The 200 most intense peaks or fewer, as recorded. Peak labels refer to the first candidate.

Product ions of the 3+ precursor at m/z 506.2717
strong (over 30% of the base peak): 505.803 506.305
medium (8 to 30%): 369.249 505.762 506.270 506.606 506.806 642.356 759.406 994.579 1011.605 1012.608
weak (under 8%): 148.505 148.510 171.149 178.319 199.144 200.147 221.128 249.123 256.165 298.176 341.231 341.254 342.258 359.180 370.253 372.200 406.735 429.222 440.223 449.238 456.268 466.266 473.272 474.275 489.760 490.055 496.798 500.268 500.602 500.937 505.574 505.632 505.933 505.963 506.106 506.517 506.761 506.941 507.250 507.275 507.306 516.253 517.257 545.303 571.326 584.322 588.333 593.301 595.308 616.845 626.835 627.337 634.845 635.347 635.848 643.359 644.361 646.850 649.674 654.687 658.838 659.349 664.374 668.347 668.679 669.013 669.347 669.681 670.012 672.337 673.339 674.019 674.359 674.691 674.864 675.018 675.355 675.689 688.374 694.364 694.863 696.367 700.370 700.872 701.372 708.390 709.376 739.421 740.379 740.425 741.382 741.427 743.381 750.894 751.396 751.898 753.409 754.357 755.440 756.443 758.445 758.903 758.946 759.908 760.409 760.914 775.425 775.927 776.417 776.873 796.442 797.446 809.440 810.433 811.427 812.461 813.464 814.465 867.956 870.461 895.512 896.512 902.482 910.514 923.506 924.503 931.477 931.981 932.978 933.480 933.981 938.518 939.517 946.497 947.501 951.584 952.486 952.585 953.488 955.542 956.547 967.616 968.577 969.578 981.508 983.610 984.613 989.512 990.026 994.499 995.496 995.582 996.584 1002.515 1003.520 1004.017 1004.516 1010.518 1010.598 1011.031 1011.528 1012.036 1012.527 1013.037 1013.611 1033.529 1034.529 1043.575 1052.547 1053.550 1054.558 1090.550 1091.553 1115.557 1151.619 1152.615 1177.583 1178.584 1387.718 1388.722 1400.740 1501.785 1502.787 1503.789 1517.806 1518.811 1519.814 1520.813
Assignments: y6 = 588.333, y11²⁺ = 584.322, y12²⁺ +T = 634.845, z3 +LPK = 341.231, z7 = 709.376, z9 +LT = 923.506, z10 +E = 1052.547, z11 +V = 1151.619, z12²⁺ +T = 626.835, z13²⁺ +F = 700.370, b2 +TF = 249.123, b4 +TV = 449.238, c4 = 466.266, c5 +E = 595.308, c6 +L = 708.390, c7 +T = 809.440, c8 +H = 946.497, c9 +S = 1033.529, c10 +G = 1090.550, c11 +S = 1177.583, c13 +LP = 1387.718, c13²⁺ = 694.364, z8+H = 811.427, z10+H = 1053.550, z13+H = 1400.740, a2 = 221.128, prec-H2O³⁺ = 500.268, prec³⁺ = 506.270, prec²⁺ = 758.903, prec-H2O³⁺ M+1 = 500.602, prec-H2O³⁺ M+2 = 500.937, prec³⁺ M+1 = 506.606, prec³⁺ M+2 = 506.941, prec³⁺ M+3 = 507.275, z12²⁺ M+1 = 627.337, y12²⁺ M+1 = 635.347, y12²⁺ M+2 = 635.848, c13²⁺ M+1 = 694.863, z13²⁺ M+1 = 700.872, z13²⁺ M+2 = 701.372, z9 M+1 = 924.503, c8 M+1 = 947.501, c9 M+1 = 1034.529, z10+H M+1 = 1054.558, c10 M+1 = 1091.553, z11 M+1 = 1152.615, c11 M+1 = 1178.584, c13 M+1 = 1388.722
Matches:
1. TFTVELTHSGSLPK (confidence 0.99)
Modified residues: none | Calculated monoisotopic mass: 1515.7933 Da | Intensity explained: 16% | Backbone bonds with an ion: 12 of 13 | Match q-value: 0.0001
Likely co-fragmented peptide: VVGLPGDVVR, charge 2, m/z 505.80; its peaks: b2 = 199.144, b3 = 256.165, b4 = 369.249, y5 = 545.303, y6 = 642.356, y7 = 755.440, y8 = 812.461

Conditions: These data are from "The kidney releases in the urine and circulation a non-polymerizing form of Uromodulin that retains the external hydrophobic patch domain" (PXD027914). Recorded for this sample: organism: Homo sapiens; method: Orbitrap Fusion Lumos, trypsin digest, EThcD. Digested with trypsin. Fragmentation method: EThcD.